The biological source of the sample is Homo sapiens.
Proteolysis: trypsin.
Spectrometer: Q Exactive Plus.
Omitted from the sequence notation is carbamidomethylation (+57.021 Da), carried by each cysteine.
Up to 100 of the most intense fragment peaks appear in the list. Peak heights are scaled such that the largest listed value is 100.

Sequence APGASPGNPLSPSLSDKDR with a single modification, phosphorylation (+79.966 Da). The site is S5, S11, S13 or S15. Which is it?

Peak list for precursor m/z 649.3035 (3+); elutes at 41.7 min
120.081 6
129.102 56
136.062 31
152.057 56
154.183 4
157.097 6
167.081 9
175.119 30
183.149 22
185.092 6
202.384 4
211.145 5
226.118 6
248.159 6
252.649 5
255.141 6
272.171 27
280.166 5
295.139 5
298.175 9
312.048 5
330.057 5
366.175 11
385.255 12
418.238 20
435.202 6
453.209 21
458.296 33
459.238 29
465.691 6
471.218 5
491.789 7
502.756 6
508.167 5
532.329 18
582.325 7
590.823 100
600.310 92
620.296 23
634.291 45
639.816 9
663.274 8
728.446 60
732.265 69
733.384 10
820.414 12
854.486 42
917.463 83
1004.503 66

The modification sits at S5, so the peptide is APGAS(ph)PGNPLSPSLSDKDR. The observation of y9^2 at 502.756, b8 at 732.265 and y9 at 1004.503 is consistent with S5 and inconsistent with S11. The modification must be on S5, not on S13, to fit b8 at 732.265, y8 at 917.463 and y9 at 1004.503. Placement on S5 fits b8 at 732.265, y8 at 917.463 and y9 at 1004.503; placement on S15 does not.

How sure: 0.99
Annotated peaks:
mz,ion
175.119,y1
226.118,b3
280.166,PLS-H2O internal
298.175,PLS internal
366.175,b5-H3PO4
418.238,y3
459.238,y8^2
502.756,y9^2
620.296,y5
634.291,b8-H3PO4
732.265,b8
733.384,y6
820.414,y7
917.463,y8
1004.503,y9